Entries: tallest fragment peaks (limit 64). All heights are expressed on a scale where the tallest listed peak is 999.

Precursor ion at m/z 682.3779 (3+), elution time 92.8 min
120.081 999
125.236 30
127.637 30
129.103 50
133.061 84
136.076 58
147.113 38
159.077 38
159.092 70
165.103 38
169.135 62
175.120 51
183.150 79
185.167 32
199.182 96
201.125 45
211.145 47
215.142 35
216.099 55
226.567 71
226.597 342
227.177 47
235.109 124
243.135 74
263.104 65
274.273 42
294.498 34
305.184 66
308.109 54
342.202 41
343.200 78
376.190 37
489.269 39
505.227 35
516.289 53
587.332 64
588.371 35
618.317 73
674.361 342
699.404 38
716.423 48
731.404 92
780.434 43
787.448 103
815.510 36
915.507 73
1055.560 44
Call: LLDFLEIASQQLSANLNR 99%
Molecular formula: C90H149N25O29
Mass error: +8.1 ppm
Intensity explained: 60%
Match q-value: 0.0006
Measured neutral mass: 2044.112 Da
Order taken from the database: L5-E6, I7-A8, S9-Q11, N15-N17
Peaks accounted for:
ion	m/z
F immonium	120.081
internal AS	159.077
y1	175.120
a2	199.182
internal LS	201.125
internal LE-CO	215.142
internal SQ	216.099
b2	227.177
internal DF-CO	235.109
internal LE	243.135
internal DF	263.104
b3	342.202
internal LDF	376.190
b4	489.269
y4	516.289
y5	587.332
y6	674.361
b6	731.404
y7	787.448
b8	915.507

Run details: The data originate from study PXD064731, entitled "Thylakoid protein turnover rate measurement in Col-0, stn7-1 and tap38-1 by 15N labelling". The sample analysed here came from Arabidopsis thaliana. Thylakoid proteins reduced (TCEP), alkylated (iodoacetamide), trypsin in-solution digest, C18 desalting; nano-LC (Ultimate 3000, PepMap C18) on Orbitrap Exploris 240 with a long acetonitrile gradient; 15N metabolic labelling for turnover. Digested with trypsin. Acquired on Orbitrap Exploris 240 with HCD.